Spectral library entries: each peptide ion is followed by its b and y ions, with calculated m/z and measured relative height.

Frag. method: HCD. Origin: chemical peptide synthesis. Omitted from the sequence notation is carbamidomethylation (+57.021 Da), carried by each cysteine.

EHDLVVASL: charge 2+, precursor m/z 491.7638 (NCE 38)
110.071|12.6 [imm. H]
132.102|74.3 [y(1)]
219.134|85.5 [y(2)]
248.114|0.5 [b(4) 2+]
267.109|41.5 [b(2)]
290.171|2.6 [y(3)]
382.136|100.0 [b(3)]
495.220|88.4 [b(4)]
594.288|86.8 [b(5)]
693.357|27.7 [b(6)]
764.394|5.7 [b(7)]
851.426|0.6 [b(8)]

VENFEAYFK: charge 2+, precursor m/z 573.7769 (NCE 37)
147.113|47.4 [y(1)]
229.118|86.2 [b(2)]
294.181|100.0 [y(2)]
343.161|13.7 [b(3)]
402.700|1.0 [y(6) 2+]
457.245|69.8 [y(3)]
490.230|1.8 [b(4)]
528.282|73.8 [y(4)]
657.324|37.6 [y(5)]
690.309|0.6 [b(6)]
804.393|26.7 [y(6)]
918.436|40.0 [y(7)]
1047.478|16.3 [y(8)]

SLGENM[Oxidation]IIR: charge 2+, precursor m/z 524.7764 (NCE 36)
175.119|36.6 [y(1)]
201.123|44.1 [b(2)]
258.145|12.9 [b(3)]
288.203|21.9 [y(2)]
331.686|3.8 [y(5) 2+]
387.187|0.7 [b(4)]
401.287|17.6 [y(3)]
424.718|1.1 [y(7) 2+]
481.260|2.2 [y(8) 2+]
548.323|9.0 [y(4)]
648.266|0.7 [b(6)]
662.365|29.3 [y(5)]
791.408|9.9 [y(6)]
848.429|100.0 [y(7)]
961.514|0.9 [y(8)]

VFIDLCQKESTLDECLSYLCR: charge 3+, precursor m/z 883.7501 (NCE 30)
175.119|16.7 [y(1)]
247.144|70.0 [b(2)]
335.150|19.7 [y(2)]
360.228|4.3 [b(3)]
448.234|21.2 [y(3)]
475.255|18.0 [b(4)]
567.287|4.0 [b(9) 2+]
588.339|4.8 [b(5)]
611.297|34.7 [y(4)]
698.329|100.0 [y(5)]
811.413|48.3 [y(6)]
876.428|3.5 [b(7)]
887.411|11.9 [y(14) 2+]
971.444|52.9 [y(7)]
1031.456|14.4 [y(16) 2+]
1087.998|10.4 [y(17) 2+]
1100.486|35.9 [y(8)]
1133.566|11.0 [b(9)]
1145.511|18.8 [y(18) 2+]
1202.053|18.5 [y(19) 2+]
1215.513|44.1 [y(9)]
1328.597|14.0 [y(10)]
1429.645|4.6 [y(11)]
1516.677|11.3 [y(12)]

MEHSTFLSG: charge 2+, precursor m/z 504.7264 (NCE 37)
163.071|100.0 [y(2)]
261.090|4.0 [b(2)]
398.149|30.3 [b(3)]
485.181|16.2 [b(4)]
586.229|16.3 [b(5)]
733.297|26.3 [b(6)]
846.381|5.9 [b(7)]